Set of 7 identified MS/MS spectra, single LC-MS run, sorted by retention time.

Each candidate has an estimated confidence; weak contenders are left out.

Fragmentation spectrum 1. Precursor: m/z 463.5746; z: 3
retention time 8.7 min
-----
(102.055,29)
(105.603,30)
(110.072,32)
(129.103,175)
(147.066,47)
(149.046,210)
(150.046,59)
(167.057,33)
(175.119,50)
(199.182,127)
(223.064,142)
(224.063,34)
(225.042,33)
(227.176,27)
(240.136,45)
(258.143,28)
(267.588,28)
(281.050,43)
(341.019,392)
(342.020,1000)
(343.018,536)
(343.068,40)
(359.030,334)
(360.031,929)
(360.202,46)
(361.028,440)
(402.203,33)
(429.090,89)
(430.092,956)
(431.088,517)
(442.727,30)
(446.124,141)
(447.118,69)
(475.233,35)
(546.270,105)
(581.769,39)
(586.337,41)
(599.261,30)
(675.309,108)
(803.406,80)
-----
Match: LLETEKEADANR, probable
Backbone bonds with an ion: 7 of 11
Labelled peaks: 102.055 = Imm-E, 175.119 = y1, 199.182 = a2, 227.176 = b2, 360.202 = y3, 402.203 = y7++, 475.233 = y4, 546.270 = y5, 581.769 = y10++, 675.309 = y6, 803.406 = y7

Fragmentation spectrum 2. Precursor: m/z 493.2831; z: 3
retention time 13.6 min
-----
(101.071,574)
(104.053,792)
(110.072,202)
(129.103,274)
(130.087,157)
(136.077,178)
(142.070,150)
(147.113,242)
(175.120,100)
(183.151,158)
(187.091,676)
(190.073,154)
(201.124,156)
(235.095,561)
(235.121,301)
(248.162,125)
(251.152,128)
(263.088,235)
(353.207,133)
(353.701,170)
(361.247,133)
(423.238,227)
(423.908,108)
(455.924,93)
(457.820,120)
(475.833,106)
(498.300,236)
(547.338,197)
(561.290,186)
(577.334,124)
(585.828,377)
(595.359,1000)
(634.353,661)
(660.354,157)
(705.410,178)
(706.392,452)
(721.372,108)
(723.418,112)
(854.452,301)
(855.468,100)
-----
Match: IPPPTGRPDKPFR, probable
Backbone bonds with an ion: 4 of 12
Labelled peaks: 175.120 = y1, 183.151 = a2, 423.238 = y11+++, 547.338 = y4, 585.828 = y10++, 634.353 = y11++

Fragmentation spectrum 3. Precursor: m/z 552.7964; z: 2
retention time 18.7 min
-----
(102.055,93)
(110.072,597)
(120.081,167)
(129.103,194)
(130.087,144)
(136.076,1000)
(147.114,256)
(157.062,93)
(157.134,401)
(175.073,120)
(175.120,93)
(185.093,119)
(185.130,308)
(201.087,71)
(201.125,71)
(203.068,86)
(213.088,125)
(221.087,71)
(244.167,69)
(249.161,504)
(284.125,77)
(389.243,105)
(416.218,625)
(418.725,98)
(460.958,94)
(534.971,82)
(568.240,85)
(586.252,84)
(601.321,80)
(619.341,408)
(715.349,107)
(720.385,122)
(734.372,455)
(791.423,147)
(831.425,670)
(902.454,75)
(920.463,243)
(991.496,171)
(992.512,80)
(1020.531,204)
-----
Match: LAEATTELEK, confident
Backbone bonds with an ion: 7 of 9
Labelled peaks: 102.055 = Imm-E, 129.103 = y1-H2O, 130.087 = y1-NH3, 147.114 = y1, 157.134 = a2, 185.130 = b2, 389.243 = y3, 601.321 = y5-H2O, 619.341 = y5, 720.385 = y6, 791.423 = y7, 902.454 = y8-H2O, 920.463 = y8, 991.496 = y9

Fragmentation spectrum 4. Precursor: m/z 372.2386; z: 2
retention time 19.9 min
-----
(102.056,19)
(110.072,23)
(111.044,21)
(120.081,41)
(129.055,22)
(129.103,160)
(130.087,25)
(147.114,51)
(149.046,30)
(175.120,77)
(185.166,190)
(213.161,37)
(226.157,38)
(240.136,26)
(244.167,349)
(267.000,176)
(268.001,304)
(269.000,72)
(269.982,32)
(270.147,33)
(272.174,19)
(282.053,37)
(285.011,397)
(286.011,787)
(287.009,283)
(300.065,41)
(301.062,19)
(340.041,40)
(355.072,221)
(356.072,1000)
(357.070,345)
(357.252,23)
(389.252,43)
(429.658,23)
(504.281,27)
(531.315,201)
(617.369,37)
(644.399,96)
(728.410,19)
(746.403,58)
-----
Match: VLSSLPK, confident
Backbone bonds with an ion: 5 of 6
Labelled peaks: 129.103 = y1-H2O, 130.087 = y1-NH3, 147.114 = y1, 185.166 = a2, 213.161 = b2, 226.157 = y2-H2O, 244.167 = y2, 357.252 = y3, 531.315 = y5, 644.399 = y6

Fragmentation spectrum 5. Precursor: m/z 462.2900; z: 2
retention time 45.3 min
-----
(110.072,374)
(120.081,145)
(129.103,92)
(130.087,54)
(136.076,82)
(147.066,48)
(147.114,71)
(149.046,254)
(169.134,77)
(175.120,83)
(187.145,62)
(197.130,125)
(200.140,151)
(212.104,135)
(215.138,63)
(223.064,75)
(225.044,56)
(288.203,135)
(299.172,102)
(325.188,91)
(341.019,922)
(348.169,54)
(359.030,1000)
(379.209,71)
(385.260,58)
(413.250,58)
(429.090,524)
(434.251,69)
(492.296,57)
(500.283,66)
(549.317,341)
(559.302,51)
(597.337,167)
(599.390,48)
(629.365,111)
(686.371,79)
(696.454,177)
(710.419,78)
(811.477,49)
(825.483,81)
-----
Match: NLPTIPIR, probable
Backbone bonds with an ion: 5 of 7
Labelled peaks: 175.120 = y1, 200.140 = a2, 288.203 = y2, 325.188 = b3, 385.260 = y3, 599.390 = y5, 696.454 = y6
Probably mixed in: ITLPPDLR [z=2] - 215.138 = b2, 500.283 = y4, 597.337 = y5, 710.419 = y6, 811.477 = y7

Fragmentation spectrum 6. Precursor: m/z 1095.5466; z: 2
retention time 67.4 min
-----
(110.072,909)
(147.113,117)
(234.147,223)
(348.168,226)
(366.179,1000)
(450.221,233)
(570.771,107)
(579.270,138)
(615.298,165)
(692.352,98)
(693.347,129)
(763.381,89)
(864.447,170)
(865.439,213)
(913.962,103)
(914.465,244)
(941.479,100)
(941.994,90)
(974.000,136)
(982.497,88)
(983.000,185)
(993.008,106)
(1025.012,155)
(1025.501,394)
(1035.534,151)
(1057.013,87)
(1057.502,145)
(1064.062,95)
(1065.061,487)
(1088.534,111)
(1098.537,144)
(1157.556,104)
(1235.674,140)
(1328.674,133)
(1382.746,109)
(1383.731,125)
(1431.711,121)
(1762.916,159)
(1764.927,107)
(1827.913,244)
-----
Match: DLHPM[Oxidation]AQFSIAVTALESESK, probable
Backbone bonds with an ion: 9 of 19
Labelled peaks: 110.072 = Imm-H, 147.113 = y1, 234.147 = y2, 348.168 = b3-H2O, 366.179 = b3, 450.221 = y4, 579.270 = y5, 692.352 = y6, 763.381 = y7, 864.447 = y8, 914.465 = b17++, 1827.913 = b17

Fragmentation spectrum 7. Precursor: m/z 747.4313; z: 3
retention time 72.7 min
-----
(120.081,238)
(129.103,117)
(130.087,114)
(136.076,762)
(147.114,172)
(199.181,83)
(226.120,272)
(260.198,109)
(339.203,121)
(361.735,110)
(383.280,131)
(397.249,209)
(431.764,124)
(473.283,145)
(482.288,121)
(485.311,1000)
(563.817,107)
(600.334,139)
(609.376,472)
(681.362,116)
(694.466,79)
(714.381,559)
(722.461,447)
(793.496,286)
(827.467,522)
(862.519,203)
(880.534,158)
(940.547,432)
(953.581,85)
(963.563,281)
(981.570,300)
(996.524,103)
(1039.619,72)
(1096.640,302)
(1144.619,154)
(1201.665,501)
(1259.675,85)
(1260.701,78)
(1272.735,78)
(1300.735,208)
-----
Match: RILPEIASTYGVLLNDPQLK, confident
Backbone bonds with an ion: 15 of 19
Labelled peaks: 129.103 = y1-H2O, 130.087 = y1-NH3, 136.076 = Imm-Y, 147.114 = y1, 226.120 = int(PQ), 260.198 = y2, 339.203 = int(PQL), 361.735 = b6++, 383.280 = b3, 397.249 = b7++, 431.764 = b8-H2O++, 482.288 = b9-H2O++, 485.311 = y4, 563.817 = b10-H2O++, 600.334 = y5, 609.376 = b5, 694.466 = a6, 714.381 = y6, 722.461 = b6, 793.496 = b7, 827.467 = y7, 862.519 = b8-H2O, 880.534 = b8, 940.547 = y8, 953.581 = a9, 963.563 = b9-H2O, 981.570 = b9, 1039.619 = y9, 1096.640 = y10, 1144.619 = b10, 1201.665 = b11, 1272.735 = a12, 1300.735 = b12

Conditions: Organism of origin: Saccharomyces cerevisiae. Percoll-gradient purified mitochondria from YPGlyA-grown cells, guanidine lysis, acetone precipitation, tryptic digestion; Evosep One with Orbitrap Exploris 480, DDA positive mode; searches include phosphoadenosine (HKSTY) and phosphorylation variable modifications. The sample: material: mitochondria; genotype: fmp40 deletion; method: Orbitrap Exploris 480, DDA positive mode. Cleaved with trypsin. The method of fragmentation was HCD.